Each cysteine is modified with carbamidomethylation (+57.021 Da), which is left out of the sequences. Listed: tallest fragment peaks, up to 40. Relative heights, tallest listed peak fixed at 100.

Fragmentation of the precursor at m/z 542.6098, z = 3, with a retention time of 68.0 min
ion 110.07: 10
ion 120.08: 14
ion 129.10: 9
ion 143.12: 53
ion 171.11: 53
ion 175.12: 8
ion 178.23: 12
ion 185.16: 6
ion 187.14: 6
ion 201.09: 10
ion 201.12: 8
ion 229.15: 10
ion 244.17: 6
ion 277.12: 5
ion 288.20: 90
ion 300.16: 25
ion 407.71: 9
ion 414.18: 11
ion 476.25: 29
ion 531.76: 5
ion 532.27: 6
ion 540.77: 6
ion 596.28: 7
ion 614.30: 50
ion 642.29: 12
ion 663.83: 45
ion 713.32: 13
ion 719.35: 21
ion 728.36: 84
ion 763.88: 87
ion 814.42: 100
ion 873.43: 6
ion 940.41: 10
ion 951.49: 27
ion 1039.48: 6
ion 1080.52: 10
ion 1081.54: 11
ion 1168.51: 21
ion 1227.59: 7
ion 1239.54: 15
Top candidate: VAEVFEHPQWDLR
Probability: 0.99
Lower-ranked matches: none close
Backbone bonds with an ion: 9 of 12
Marked peaks:
mz,ion
814.42,y_6+
288.20,y_2+
763.88,y_12++
728.36,y_11++
171.11,b_2+
143.12,a_2+
614.30,y_9++
663.83,y_10++
476.25,y_7++
951.49,y_7+
300.16,b_3+
719.35,y_11-H2O++
120.08,imm(F)
414.18,internal FEH
201.09,internal AE
1080.52,y_8+
110.07,imm(H)
407.71,y_6++
175.12,y_1+
1227.59,y_9+
540.77,y_8++
532.27,y_8-H2O++ isotope
277.12,internal FE
531.76,y_8-H2O++

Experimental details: Proteolysis: trypsin. Acquired on Orbitrap Fusion Lumos with HCD.